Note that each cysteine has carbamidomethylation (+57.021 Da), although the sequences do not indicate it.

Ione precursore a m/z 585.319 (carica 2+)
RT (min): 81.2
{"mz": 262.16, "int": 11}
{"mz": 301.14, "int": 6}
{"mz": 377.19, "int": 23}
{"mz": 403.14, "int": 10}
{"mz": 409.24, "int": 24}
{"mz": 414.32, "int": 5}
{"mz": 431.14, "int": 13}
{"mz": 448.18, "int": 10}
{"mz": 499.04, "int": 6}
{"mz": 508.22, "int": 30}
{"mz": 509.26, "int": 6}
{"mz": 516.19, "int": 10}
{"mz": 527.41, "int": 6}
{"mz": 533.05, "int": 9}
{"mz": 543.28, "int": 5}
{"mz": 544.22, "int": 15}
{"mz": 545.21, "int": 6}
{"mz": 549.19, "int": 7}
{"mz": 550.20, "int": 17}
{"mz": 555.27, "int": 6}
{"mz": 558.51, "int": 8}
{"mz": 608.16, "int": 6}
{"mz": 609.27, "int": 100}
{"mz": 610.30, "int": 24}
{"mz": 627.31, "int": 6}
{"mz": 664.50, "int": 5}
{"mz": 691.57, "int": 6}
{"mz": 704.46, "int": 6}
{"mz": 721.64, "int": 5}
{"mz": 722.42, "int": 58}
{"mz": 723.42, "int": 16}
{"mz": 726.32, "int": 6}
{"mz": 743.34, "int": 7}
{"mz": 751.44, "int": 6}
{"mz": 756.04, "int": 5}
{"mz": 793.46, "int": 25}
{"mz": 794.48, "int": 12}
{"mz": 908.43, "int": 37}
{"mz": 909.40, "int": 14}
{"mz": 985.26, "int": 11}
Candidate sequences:
* FNDALTVVER(+6) - confident
Modifications: a heavy SILAC label on R10 | Chemical formula: C45[13C]6H82N14O17 | Monoisotopic mass: 1168.6184 Da | Matched intensity: 75% | Precursor neutral mass: 1168.623 Da
Identified fragments: 409.24 = y3; 508.22 = y4; 609.27 = y5; 722.42 = y6; 793.46 = y7; 908.43 = y8; 262.16 = b2; 377.19 = b3; 448.18 = b4; 704.46 = y6-H2O; 431.14 = b4-NH3; 543.28 = b5-H2O; 544.22 = b5-NH3; 743.34 = b7-H2O; 509.26 = y4 isotope; 545.21 = b5-NH3 isotope; 610.30 = y5 isotope; 723.42 = y6 isotope; 794.48 = y7 isotope; 909.40 = y8 isotope

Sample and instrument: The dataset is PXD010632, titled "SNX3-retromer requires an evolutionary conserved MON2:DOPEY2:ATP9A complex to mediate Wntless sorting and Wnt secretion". The sample was obtained from Homo sapiens. Sample details: strain: RPE-1; material: cell lysate; extract: GFP nanotrap immunoprecipitation; silac channels: GFP (light), GFP-SNX3 (medium), GFP-SNX12 (heavy). Digestion protease: trypsin. Mass spectrometer LTQ Orbitrap Velos, fragmentation CID. MS2 resolution: low (0.5 m/z tolerance).